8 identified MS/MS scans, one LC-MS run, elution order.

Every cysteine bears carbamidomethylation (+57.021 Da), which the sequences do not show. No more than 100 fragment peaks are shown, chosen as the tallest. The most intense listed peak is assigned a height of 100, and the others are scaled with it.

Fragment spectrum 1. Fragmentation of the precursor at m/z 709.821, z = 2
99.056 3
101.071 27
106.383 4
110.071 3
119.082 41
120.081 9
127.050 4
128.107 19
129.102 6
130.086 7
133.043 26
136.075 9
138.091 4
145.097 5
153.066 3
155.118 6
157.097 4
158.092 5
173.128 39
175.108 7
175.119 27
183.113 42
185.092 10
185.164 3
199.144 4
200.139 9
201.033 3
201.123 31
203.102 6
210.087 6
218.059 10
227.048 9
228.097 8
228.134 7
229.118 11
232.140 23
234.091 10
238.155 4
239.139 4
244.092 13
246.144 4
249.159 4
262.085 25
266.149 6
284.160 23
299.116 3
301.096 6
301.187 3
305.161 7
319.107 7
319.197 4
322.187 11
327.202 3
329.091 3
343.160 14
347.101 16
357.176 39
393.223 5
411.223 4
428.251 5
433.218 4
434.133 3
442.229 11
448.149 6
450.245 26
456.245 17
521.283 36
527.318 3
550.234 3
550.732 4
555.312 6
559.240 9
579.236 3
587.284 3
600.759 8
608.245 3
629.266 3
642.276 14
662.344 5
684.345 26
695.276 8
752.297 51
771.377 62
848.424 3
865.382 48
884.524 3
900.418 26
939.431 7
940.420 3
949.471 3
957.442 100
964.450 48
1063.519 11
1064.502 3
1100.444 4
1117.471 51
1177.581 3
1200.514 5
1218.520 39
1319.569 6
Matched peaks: 957.442 (y9); 771.377 (y7); 1117.471 (y10); 183.113 (b2-H2O); 1218.520 (y11); 173.128 (a2); 521.283 (y5); 201.123 (b2); 175.119 (y1); 450.245 (y4); 900.418 (y8); 684.345 (y6); 133.043 (imm C(cam)); 262.085 (internal TC); 284.160 (b3-H2O); 347.101 (internal CGE); 322.187 (y2); 218.059 (internal CG); 185.092 (internal TT-H2O); 234.091 (internal TC-CO); 136.075 (imm Y); 120.081 (imm F); 559.240 (y10 2+); 600.759 (y11-H2O 2+); 319.107 (internal TCG); 175.108 (internal TT-CO); 305.161 (y2-NH3); 939.431 (y9-H2O); 1319.569 (y12); 203.102 (internal TT); 301.096 (internal TCG-H2O); 448.149 (internal TCGE); 158.092 (y1-NH3); 393.223 (y3); 1200.514 (y11-H2O); 550.732 (y10-NH3 2+); 433.218 (y4-NH3); 1100.444 (y10-NH3); 940.420 (y9-NH3); 550.234 (y10-H2O 2+); 329.091 (internal CGE-H2O); 434.133 (internal CGES)
Suggested sequence: VTTCGESYAGAFR
Confidence: 99%
Close rivals: nothing close

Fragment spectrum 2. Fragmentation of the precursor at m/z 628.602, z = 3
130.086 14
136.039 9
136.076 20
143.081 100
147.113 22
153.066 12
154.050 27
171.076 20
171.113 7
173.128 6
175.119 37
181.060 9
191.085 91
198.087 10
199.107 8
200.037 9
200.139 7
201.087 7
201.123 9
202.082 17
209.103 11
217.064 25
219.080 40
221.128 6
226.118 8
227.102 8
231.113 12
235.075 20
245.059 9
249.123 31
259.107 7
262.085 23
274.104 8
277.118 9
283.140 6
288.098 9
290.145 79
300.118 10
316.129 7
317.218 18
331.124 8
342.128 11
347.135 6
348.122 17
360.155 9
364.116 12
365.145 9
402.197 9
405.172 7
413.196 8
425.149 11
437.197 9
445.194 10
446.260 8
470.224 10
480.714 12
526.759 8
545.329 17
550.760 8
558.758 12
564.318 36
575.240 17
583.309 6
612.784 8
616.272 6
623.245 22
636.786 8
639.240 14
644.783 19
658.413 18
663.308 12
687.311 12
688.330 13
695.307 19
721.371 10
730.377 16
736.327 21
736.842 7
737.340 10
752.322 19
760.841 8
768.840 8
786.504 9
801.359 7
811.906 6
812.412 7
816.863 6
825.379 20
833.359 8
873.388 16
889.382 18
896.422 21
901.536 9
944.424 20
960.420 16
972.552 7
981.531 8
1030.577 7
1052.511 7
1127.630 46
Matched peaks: 191.085 (a2); 290.145 (y2); 219.080 (b2); 175.119 (y1); 896.422 (y8-CH4SO); 825.379 (y7-CH4SO); 752.322 (y6); 644.783 (y12 2+); 695.307 (y13 2+); 889.382 (y7); 575.240 (y5-CH4SO); 348.122 (b3); 960.420 (y8); 639.240 (y5); 688.330 (y6-CH4SO); 663.308 (y13-CH4SO 2+); 558.758 (y10 2+); 480.714 (y8 2+); 445.194 (y7 2+); 737.340 (y14-CH4SO 2+ iso1); 526.759 (y10-CH4SO 2+); 768.840 (y14 2+); 612.784 (y12-CH4SO 2+); 331.124 (internal TGDG); 833.359 (y15 2+); 413.196 (y7-CH4SO 2+); 274.104 (internal TGD); 801.359 (y15-CH4SO 2+); 1052.511 (y10-CH4SO); 405.172 (y3); 736.842 (y14-CH4SO 2+); 616.272 (y11 2+)
Suggested sequence: SMEFTGDGVAHLSM(+15.99)DDR
Confidence: 99%
Close rivals: nothing close

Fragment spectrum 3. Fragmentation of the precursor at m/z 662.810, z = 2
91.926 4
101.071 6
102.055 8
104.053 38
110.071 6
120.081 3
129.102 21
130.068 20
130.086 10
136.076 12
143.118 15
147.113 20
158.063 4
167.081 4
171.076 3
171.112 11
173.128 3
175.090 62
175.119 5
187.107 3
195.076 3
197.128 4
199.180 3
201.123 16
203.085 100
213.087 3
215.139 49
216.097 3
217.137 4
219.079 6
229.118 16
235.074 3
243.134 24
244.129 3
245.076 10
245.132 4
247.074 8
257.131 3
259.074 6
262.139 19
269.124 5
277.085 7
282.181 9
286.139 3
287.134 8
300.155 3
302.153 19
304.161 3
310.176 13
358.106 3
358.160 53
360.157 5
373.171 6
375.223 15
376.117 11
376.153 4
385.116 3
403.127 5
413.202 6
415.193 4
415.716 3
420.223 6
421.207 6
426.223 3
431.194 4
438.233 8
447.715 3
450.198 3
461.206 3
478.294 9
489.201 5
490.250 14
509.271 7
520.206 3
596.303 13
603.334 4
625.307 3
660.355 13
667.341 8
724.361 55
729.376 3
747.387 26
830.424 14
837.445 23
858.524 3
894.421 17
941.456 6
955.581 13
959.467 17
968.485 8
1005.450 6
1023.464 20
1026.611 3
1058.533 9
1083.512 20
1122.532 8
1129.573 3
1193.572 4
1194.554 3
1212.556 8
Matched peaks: 203.085 (b2); 175.090 (a2); 104.053 (imm M); 747.387 (y7); 129.102 (y1-H2O); 147.113 (y1); 1023.464 (y9); 302.153 (b3); 262.139 (y2); 894.421 (y8); 959.467 (y9-CH4SO); 375.223 (y3); 490.250 (y4); 830.424 (y8-CH4SO); 660.355 (y6); 130.086 (y1-NH3); 1058.533 (y10-CH4SO); 102.055 (imm E); 1122.532 (y10); 1005.450 (y9-H2O); 373.171 (internal SGLD); 603.334 (y5); 1193.572 (y11); 376.153 (internal VEM(+15.99)); 431.194 (b4); 1129.573 (y11-CH4SO); 447.715 (y8 2+); 300.155 (internal AVE); 286.139 (internal GLD); 729.376 (y7-H2O); 244.129 (y2-H2O); 415.716 (y8-CH4SO 2+)
Suggested sequence: MAVEM(+15.99)SGLDLDK
Confidence: 99%
Close rivals: nothing close

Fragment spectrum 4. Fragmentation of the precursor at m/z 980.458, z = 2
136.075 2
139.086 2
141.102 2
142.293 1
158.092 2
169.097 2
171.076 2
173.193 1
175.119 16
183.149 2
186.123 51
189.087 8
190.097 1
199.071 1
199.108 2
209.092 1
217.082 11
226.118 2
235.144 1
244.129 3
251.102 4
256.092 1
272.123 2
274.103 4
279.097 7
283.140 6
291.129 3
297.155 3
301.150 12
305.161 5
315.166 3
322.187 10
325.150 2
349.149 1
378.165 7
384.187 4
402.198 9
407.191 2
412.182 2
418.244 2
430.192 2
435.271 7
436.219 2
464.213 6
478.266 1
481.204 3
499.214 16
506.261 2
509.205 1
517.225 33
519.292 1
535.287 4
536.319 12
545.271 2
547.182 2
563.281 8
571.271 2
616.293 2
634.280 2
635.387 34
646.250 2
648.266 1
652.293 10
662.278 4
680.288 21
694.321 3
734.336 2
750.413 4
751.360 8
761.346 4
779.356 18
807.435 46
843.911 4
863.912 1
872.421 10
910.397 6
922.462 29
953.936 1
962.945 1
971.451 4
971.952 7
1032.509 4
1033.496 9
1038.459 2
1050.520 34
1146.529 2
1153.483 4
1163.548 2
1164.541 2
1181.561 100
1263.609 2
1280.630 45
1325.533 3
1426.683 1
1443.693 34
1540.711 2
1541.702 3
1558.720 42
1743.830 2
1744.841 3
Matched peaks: 1181.561 (y10); 186.123 (internal GK); 807.435 (y7); 1280.630 (y11); 1558.720 (y13); 635.387 (y5); 1050.520 (y9); 1443.693 (y12); 517.225 (b5); 922.462 (y8); 680.288 (b6); 779.356 (b7); 499.214 (b5-H2O); 175.119 (y1); 536.319 (y4); 301.150 (internal GKD); 217.082 (b2); 872.421 (y15 2+); 322.187 (y2); 652.293 (a6); 1033.496 (y9-NH3); 402.198 (b4); 751.360 (a7); 189.087 (a2); 435.271 (y3); 378.165 (internal DYV); 279.097 (internal DY); 971.952 (parent-NH3 2+); 910.397 (b8); 464.213 (internal GKDY); 305.161 (y2-NH3); 1032.509 (y9-H2O); 971.451 (parent-H2O 2+); 1153.483 (b10); 761.346 (b7-H2O); 662.278 (b6-H2O); 251.102 (internal DY-CO); 384.187 (b4-H2O); 843.911 (y14 2+); 274.103 (b3); 750.413 (y6); 297.155 (internal EGK-H2O); 1541.702 (y13-NH3); 1325.533 (b12); 315.166 (internal EGK); 244.129 (internal KD); 1744.841 (y15 iso1); 136.075 (imm Y); 506.261 (internal KDYV); 1038.459 (b9); 1743.830 (y15); 1164.541 (y10-NH3); 1263.609 (y11-NH3); 158.092 (y1-NH3); 1163.548 (y10-H2O); 407.191 (internal KDY); 430.192 (internal EGKD); 418.244 (y3-NH3); 1540.711 (y13-H2O); 272.123 (internal GDV); 256.092 (b3-H2O); 199.071 (b2-H2O); 509.205 (internal DYVM); 519.292 (y4-NH3); 863.912 (y15-NH3 2+)
Suggested sequence: SEGKDYVMQDGDVTLFR
Confidence: 99%
Close rivals: nothing close

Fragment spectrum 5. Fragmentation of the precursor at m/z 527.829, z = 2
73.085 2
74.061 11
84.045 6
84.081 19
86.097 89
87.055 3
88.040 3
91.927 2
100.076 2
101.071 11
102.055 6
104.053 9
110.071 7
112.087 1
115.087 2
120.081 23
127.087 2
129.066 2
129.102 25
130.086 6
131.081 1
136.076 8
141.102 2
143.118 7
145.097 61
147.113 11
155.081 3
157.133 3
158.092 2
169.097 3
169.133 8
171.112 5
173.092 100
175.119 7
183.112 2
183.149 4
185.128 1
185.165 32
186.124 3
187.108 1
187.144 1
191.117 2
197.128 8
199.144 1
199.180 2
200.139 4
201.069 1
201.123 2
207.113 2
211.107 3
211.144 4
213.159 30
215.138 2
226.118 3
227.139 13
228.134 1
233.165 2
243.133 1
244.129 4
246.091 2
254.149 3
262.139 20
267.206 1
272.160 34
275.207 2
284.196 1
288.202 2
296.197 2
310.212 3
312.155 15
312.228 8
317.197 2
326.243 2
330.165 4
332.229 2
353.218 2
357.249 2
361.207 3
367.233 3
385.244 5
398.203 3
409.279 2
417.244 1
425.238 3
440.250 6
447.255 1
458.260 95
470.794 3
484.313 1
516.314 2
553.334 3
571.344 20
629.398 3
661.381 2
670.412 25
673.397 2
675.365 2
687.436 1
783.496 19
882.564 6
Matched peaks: 173.092 (b2); 458.260 (y4); 86.097 (imm L/I); 145.097 (a2); 272.160 (b3); 185.165 (internal VL-CO); 213.159 (internal VL); 129.102 (y1-H2O); 670.412 (y6); 262.139 (y2); 571.344 (y5); 783.496 (y7); 84.081 (imm K-NH3); 312.155 (internal PVD); 74.061 (a1); 147.113 (y1); 312.228 (internal VLV); 169.133 (internal PV-CO); 197.128 (internal PV); 143.118 (internal AV-CO); 882.564 (y8); 130.086 (y1-NH3); 440.250 (y4-H2O); 385.244 (b4); 171.112 (internal AV); 211.144 (internal IP); 244.129 (y2-H2O); 183.149 (internal IP-CO); 367.233 (b4-H2O); 361.207 (y3); 155.081 (b2-H2O); 553.334 (y5-H2O); 254.149 (b3-H2O); 310.212 (internal VIP); 88.040 (imm D); 425.238 (internal IPVD); 409.279 (internal VIPV); 357.249 (a4); 326.243 (internal LVI); 484.313 (b5); 284.196 (internal AVL)
Suggested sequence: TAVLVIPVDK
Confidence: 99%
Close rivals: nothing close

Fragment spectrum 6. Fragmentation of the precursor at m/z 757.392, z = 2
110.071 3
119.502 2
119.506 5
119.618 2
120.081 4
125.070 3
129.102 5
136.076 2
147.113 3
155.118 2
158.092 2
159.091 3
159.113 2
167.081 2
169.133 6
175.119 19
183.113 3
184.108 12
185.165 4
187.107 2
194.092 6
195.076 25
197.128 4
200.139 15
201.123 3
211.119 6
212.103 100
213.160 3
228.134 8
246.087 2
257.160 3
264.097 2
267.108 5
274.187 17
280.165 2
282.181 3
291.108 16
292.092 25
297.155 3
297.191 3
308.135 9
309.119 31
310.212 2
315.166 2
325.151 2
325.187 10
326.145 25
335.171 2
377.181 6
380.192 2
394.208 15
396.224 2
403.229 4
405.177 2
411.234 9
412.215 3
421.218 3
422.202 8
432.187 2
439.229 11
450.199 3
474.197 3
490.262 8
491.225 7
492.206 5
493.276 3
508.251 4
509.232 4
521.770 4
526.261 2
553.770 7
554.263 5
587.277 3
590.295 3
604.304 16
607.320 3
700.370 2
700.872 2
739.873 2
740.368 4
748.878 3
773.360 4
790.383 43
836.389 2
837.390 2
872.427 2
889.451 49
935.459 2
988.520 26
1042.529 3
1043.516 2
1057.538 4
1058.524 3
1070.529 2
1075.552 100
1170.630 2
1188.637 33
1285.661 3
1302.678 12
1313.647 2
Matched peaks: 212.103 (b2); 1075.552 (y9); 889.451 (y7); 790.383 (y6); 1188.637 (y10); 309.119 (b3-NH3); 988.520 (y8); 326.145 (b3); 195.076 (b2-NH3); 175.119 (y1); 274.187 (y2); 604.304 (y5); 200.139 (internal NI-CO); 184.108 (a2); 1302.678 (y11); 439.229 (b4); 325.187 (internal PNI); 308.135 (b3-H2O); 411.234 (a4); 228.134 (internal NI); 422.202 (b4-NH3); 490.262 (y4); 194.092 (b2-H2O); 508.251 (b5-H2O); 773.360 (y6-NH3); 1057.538 (y9-H2O); 509.232 (b5-NH3); 403.229 (y3); 607.320 (b6-H2O); 421.218 (b4-H2O); 183.113 (internal IS-H2O); 297.155 (internal NIS-H2O); 1285.661 (y11-NH3); 412.215 (internal PNIS); 159.091 (imm W); 1058.524 (y9-NH3); 587.277 (y5-NH3); 257.160 (y2-NH3); 748.878 (parent-NH3 2+); 201.123 (internal IS); 700.872 (y12 2+ iso1); 526.261 (b5); 872.427 (y7-NH3); 315.166 (internal NIS); 158.092 (y1-NH3); 187.107 (internal SV); 700.370 (y12 2+); 159.113 (internal SV-CO); 1170.630 (y10-H2O)
Suggested sequence: NPNISVVWNSEVR
Confidence: 99%
Close rivals: nothing close

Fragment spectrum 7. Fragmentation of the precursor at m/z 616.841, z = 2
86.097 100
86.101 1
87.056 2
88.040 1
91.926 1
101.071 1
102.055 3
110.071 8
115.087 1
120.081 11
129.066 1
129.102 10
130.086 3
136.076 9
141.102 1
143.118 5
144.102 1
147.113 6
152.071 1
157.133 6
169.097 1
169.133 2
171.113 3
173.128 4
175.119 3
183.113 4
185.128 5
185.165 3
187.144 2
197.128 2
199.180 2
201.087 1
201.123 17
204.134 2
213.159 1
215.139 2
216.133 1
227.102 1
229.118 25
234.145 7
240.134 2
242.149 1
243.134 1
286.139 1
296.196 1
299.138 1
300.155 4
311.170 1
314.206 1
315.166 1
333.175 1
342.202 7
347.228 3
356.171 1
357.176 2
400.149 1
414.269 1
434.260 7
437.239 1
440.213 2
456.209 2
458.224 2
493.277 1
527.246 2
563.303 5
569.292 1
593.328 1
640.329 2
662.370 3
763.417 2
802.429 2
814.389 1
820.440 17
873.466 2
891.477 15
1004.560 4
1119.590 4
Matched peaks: 86.097 (imm L/I); 229.118 (b2); 820.440 (y8); 201.123 (a2); 891.477 (y9); 129.102 (y1-H2O); 342.202 (b3); 434.260 (y4); 234.145 (y2); 157.133 (internal IA-CO); 147.113 (y1); 185.128 (internal IA); 563.303 (y5); 1119.590 (y11); 1004.560 (y10); 300.155 (internal DIA); 102.055 (imm E); 662.370 (y6); 130.086 (y1-NH3); 347.228 (y3); 763.417 (y7); 873.466 (y9-H2O); 802.429 (y8-H2O); 357.176 (internal DIAG); 314.206 (a3); 101.071 (internal AG-CO); 242.149 (internal IAG); 88.040 (imm D); 437.239 (y9-H2O 2+); 129.066 (internal AG); 216.133 (y2-H2O)
Suggested sequence: IDIAGTVESISK
Confidence: 99%
Close rivals: nothing close

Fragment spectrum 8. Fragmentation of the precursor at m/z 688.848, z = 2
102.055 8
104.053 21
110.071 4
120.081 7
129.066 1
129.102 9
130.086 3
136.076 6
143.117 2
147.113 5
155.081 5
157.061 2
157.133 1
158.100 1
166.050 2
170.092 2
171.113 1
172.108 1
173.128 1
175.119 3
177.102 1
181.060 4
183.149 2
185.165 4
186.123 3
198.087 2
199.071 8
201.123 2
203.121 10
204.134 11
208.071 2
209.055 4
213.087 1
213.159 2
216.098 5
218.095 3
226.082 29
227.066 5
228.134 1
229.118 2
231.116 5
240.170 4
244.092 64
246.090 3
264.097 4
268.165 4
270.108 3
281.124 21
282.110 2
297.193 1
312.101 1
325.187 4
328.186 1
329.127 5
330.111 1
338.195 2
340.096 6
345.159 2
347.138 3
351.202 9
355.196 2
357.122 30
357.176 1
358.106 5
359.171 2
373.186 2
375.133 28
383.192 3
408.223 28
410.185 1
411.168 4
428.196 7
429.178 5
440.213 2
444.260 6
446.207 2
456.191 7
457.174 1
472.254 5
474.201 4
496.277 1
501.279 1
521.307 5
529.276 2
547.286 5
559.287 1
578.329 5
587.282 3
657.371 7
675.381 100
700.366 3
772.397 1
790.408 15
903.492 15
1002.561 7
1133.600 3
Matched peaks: 675.381 (y7); 244.092 (b2); 357.122 (b3-H2O); 226.082 (b2-H2O); 375.133 (b3); 408.223 (y4); 104.053 (imm M); 903.492 (y9); 790.408 (y8); 204.134 (y2); 203.121 (internal MV-CO); 351.202 (y3); 129.102 (y1-H2O); 102.055 (a1); 1002.561 (y10); 120.081 (imm F); 456.191 (b4-H2O); 216.098 (a2); 578.329 (y6); 155.081 (internal PG); 472.254 (internal PGIGF); 521.307 (y5); 358.106 (b3-NH3); 147.113 (y1); 227.066 (b2-NH3); 231.116 (internal MV); 268.165 (internal PGI); 474.201 (b4); 185.165 (internal VI-CO); 325.187 (internal PGIG); 270.108 (internal DPG); 186.123 (y2-H2O); 587.282 (b5); 246.090 (internal NM); 383.192 (internal IDPG); 1133.600 (y11); 130.086 (y1-NH3); 218.095 (internal NM-CO); 347.138 (a3); 345.159 (internal NMV); 201.123 (internal ID-CO); 213.159 (internal VI); 229.118 (internal ID); 446.207 (a4); 143.117 (internal GI-CO); 529.276 (internal PGIGFG); 338.195 (y7 2+); 213.087 (internal DP); 171.113 (internal GI); 328.186 (internal VID); 457.174 (b4-NH3); 772.397 (y8-H2O); 228.134 (internal GIG); 559.287 (a5)
Suggested sequence: ENMVIDPGIGFGK
Confidence: 99%
Close rivals: nothing close

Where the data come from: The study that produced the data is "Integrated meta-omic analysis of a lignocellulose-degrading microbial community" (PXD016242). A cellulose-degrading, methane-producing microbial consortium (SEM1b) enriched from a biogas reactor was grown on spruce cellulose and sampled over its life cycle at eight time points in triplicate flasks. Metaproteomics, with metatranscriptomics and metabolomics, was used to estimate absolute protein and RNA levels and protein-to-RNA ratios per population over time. Sample conditions: organism: SEM1b microbial consortium (Ruminiclostridium thermocellum, Coprothermobacter proteolyticus, Methanothermobacter thermautotrophicus and others); material: cells from culture; medium: spruce cellulose medium; time: 13 h. Digestion: trypsin. The spectra come from Q Exactive, and fragmentation was by HCD.